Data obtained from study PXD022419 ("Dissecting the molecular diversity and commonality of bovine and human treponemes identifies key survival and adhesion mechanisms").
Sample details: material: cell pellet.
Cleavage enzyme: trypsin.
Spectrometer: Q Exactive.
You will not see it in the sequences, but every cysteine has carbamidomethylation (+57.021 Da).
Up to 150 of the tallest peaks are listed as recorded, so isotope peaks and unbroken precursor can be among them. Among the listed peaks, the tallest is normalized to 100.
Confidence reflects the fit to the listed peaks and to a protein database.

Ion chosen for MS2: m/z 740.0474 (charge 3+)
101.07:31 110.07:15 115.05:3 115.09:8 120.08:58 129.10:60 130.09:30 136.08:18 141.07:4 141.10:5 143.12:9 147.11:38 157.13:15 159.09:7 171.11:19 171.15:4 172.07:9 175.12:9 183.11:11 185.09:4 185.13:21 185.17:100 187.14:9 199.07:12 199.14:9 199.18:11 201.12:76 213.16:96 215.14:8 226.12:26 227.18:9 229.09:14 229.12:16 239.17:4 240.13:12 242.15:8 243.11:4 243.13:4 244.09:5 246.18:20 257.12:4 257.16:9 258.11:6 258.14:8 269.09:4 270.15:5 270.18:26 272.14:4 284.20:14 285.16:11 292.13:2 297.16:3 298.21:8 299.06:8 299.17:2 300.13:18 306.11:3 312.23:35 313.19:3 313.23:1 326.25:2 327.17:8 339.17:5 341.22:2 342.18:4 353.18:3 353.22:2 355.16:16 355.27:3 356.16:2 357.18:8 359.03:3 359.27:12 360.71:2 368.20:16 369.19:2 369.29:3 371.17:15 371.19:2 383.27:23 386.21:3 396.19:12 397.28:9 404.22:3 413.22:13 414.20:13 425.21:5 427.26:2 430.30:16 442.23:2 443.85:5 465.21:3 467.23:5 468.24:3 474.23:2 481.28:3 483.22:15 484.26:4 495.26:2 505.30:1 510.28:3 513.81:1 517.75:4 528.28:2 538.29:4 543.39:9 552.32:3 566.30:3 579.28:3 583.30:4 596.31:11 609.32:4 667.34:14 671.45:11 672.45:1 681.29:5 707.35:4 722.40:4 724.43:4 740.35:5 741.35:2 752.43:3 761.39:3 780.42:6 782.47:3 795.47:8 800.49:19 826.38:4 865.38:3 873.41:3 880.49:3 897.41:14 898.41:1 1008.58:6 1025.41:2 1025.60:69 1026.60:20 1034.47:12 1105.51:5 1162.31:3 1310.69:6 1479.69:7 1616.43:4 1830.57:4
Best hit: DLQGVIISSSLAHAYCVEQK, high, 90%
Explained intensity: 28%
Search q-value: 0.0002
Precursor neutral mass: 2217.120 Da
Residues whose order the peaks leave open: D1-L2, V5-I7, S8-L11, Y15-V17, E18-Q19
Labelled peaks: [(201.12, "a2"), (129.10, "y1-H2O"), (147.11, "y1"), (101.07, "imm. Q"), (130.09, "y1-NH3"), (270.18, "int GVI"), (136.08, "imm. Y"), (229.12, "b2"), (110.07, "imm. H"), (897.41, "y7"), (414.20, "b4"), (396.19, "b4-H2O"), (1034.47, "y8"), (285.16, "int QGV"), (257.16, "y2-H2O"), (258.14, "y2-NH3"), (357.18, "b3"), (1479.69, "y13"), (1105.51, "y9"), (339.17, "b3-H2O"), (826.38, "y6"), (609.32, "b6-NH3"), (722.40, "b7-NH3"), (517.75, "y8²⁺"), (386.21, "y3-H2O"), (404.22, "y3"), (299.17, "int LQG"), (326.25, "int VII"), (495.26, "b5-H2O"), (898.41, "y7 isotope")]
Likely interfering peptide: IVVALGGNALGNNPQEQLALVK, charge 3, m/z 740.09; its peaks: b2 213.16, y2 246.18, b3 312.23, y3 359.27, b4 383.27, y4 430.30, y5 543.39, y6 671.45, b9 795.47, y7 800.49, y9 1025.60